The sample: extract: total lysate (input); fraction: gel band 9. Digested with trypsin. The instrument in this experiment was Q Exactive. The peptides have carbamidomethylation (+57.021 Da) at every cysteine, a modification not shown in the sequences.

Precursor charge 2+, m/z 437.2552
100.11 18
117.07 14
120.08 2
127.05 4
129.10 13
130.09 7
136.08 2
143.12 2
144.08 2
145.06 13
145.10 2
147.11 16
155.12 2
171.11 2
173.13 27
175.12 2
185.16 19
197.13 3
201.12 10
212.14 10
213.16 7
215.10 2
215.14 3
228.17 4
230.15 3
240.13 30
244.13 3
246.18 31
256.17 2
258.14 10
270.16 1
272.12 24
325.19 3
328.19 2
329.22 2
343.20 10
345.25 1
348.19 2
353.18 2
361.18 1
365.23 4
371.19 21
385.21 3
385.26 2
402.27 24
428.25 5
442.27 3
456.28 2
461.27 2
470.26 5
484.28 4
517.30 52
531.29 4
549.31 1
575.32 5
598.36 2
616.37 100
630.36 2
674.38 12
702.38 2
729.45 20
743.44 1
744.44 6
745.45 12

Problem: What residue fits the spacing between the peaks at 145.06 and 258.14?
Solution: The match is leucine or isoleucine (L/I): gap 113.08, residue mass 113.08.

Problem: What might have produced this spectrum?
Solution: GSIVDGVVK, firm

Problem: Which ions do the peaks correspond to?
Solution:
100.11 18 none
117.07 14 a2
120.08 2 none
127.05 4 b2-18
129.10 13 y1-18
130.09 7 y1-17
136.08 2 none
143.12 2 none
144.08 2 none
145.06 13 b2
145.10 2 none
147.11 16 y1
155.12 2 none
171.11 2 none
173.13 27 internal SI-28
175.12 2 none
185.16 19 internal IV-28
197.13 3 none
201.12 10 internal SI
212.14 10 none
213.16 7 internal IV
215.10 2 internal VD
215.14 3 none
228.17 4 y2-18
230.15 3 a3
240.13 30 b3-18
244.13 3 none
246.18 31 y2
256.17 2 internal GVV
258.14 10 b3
270.16 1 none
272.12 24 internal VDG
325.19 3 none
328.19 2 internal IVD
329.22 2 none
343.20 10 none
345.25 1 y3
348.19 2 none
353.18 2 none
361.18 1 none
365.23 4 y7^2+
371.19 21 internal VDGV
385.21 3 internal IVDG
385.26 2 none
402.27 24 y4
428.25 5 p-18^2+
442.27 3 none
456.28 2 none
461.27 2 none
470.26 5 none
484.28 4 none
517.30 52 y5
531.29 4 none
549.31 1 none
575.32 5 none
598.36 2 y6-18
616.37 100 y6
630.36 2 none
674.38 12 none
702.38 2 none
729.45 20 y7
743.44 1 none
744.44 6 none
745.45 12 none

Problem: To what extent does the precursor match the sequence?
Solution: A theoretical m/z of 437.2556 puts the error at -1.0 ppm.

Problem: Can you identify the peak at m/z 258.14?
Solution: The ion at m/z 258.14 is b3, corresponding to the first 3 residues (GSI), charge 1+.